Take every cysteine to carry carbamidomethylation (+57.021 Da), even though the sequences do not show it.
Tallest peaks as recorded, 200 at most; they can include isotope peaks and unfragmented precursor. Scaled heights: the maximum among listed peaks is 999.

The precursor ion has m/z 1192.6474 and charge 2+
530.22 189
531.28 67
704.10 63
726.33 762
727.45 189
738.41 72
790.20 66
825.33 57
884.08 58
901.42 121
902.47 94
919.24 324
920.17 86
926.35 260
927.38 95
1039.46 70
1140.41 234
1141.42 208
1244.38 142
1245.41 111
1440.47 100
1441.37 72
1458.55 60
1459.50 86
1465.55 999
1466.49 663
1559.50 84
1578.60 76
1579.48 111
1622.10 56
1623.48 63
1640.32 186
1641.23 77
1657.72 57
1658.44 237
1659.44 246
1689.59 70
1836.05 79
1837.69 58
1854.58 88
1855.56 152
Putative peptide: YSWIQQLPEVTITVPVPQGTK (90%)
Modified residues: none | Formula: C111H174N26O32 | Error: +0.6 ppm | Matched intensity: 82% | Bonds covered: 8 of 20 | Precursor neutral mass: 2383.280 Da
Assigned peaks:
* 530.22 = y5
* 726.33 = y7
* 825.33 = y8
* 926.35 = y9
* 1039.46 = y10
* 1140.41 = y11
* 1465.55 = y14
* 1578.60 = y15
* 790.20 = y15 2+
* 919.24 = b7
* 1244.38 = b10
* 1458.55 = b12
* 1559.50 = b13
* 1658.44 = b14
* 1854.58 = b16
* 1689.59 = y16-NH3
* 901.42 = b7-H2O
* 1440.47 = b12-H2O
* 1837.69 = b16-NH3
* 531.28 = y5 iso1
* 727.45 = y7 iso1
* 920.17 = b7 iso1
* 927.38 = y9 iso1
* 1141.42 = y11 iso1
* 1245.41 = b10 iso1
* 1466.49 = y14 iso1
* 1659.44 = b14 iso1

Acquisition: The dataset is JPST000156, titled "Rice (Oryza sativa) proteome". The sample was prepared from Oryza sativa. Experimental condition: material: undifferentiated cultured cells; extract: tryptic digest. Peptides were produced with trypsin as the protease. The data come from LTQ Orbitrap. Fragment tolerance: 0.5 m/z.